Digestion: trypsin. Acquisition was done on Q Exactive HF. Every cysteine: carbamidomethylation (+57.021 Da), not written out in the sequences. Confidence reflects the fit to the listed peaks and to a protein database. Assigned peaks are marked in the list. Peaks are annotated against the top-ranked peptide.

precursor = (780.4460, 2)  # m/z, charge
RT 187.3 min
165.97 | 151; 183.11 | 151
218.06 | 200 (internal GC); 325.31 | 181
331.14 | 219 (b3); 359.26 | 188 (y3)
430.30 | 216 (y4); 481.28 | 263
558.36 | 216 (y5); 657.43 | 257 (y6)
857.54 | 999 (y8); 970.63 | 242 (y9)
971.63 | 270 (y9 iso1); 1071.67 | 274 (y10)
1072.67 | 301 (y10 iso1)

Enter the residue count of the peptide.
Peptide length = 15 residues.

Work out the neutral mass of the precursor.
It is 1558.877 Da, since (m/z − 1.00728) × 2 gives that value.

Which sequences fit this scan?
LGCGTTLSLVQALVK (0.99)

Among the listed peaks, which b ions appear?
b3.